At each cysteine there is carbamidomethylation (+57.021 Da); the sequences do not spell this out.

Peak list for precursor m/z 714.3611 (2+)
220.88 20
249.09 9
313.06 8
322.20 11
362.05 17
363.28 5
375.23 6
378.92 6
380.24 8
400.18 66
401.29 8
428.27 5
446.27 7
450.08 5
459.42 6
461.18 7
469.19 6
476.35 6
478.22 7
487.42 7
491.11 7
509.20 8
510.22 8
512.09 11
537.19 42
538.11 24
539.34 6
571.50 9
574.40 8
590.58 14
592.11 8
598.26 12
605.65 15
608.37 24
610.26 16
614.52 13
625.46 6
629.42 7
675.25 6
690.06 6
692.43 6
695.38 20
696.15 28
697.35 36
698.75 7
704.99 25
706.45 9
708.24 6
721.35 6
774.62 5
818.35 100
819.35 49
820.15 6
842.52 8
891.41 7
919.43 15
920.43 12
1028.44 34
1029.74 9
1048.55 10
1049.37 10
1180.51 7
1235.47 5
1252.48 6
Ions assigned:
818.35: y7
400.18: y3
819.35: y7 13C
537.19: y4
1028.44: b9
608.37: y5
362.05: b3-H2O
610.26: b5
919.43: y8
590.58: y10++
1048.55: y9
249.09: b2
592.11: b5-H2O
380.24: b3
401.29: y3 13C
509.20: b4
491.11: b4-H2O
891.41: b8
721.35: y6
1235.47: b11-H2O
Possible peptides: {"TFMETPLAHPQR": "secure, 99%"}
Calculated mass: 1426.7027 Da
Explained intensity: 51%
Bond coverage: 8 of 11
Source protein: Glutathione/L-cysteine transport system ATP-binding/permease protein CydD (cydD, P29018)
Measured neutral mass: 1426.708 Da
Order not shown by the fragments: T1-F2, P10-R12

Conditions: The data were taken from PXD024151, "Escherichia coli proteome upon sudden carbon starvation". Source species: Escherichia coli. Recorded for this sample: material: cells. Protein digestion was performed with trypsin. Instrument: LTQ Orbitrap Elite, CID. MS2 resolution: low (0.5 m/z tolerance).